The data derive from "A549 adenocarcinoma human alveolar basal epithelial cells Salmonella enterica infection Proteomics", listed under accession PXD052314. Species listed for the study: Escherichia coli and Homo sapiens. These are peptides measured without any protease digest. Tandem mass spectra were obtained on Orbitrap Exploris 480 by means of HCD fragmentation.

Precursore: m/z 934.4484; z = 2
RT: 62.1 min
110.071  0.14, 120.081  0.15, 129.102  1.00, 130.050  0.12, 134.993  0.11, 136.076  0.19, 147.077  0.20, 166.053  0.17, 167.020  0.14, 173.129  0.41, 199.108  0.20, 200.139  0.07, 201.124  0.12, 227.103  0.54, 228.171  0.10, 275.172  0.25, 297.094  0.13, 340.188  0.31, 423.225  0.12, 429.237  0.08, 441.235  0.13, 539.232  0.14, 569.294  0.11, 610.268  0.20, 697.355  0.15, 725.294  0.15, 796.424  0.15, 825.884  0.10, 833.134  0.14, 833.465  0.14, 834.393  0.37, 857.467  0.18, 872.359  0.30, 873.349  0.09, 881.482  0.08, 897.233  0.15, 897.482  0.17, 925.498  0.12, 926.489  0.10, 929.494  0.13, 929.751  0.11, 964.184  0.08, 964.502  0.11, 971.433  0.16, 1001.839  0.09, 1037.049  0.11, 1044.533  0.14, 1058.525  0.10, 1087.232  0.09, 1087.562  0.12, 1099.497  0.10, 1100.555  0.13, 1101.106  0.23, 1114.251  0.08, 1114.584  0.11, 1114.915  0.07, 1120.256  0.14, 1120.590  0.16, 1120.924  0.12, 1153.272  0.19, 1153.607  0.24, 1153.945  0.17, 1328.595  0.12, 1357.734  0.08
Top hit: TVPELTQQVFDAKNMM(ox)
Confidence: 75%
Other contenders: TVPELTQQVFDAKNM(ox)M, probability 25%
The site of the modification is ambiguous.
Source protein: Tubulin beta chain (TUBB, P07437); Position in protein: 285-300; Taxon: Homo sapiens
Ions assigned, assuming the first: 173.13 [a2], 834.39 [y14(2+)], 340.19 [int. PEL], 872.36 [y7], 610.27 [y5], 166.05 [y1], 971.43 [y8], 697.36 [int. PELTQQ], 725.29 [y6], 120.08 [imm. F], 539.23 [y4], 297.09 [y2], 441.24 [int. PELT], 201.12 [b2], 1328.60 [y11], 569.29 [int. PELTQ], 825.88 [y14-17(2+)], 1099.50 [y9]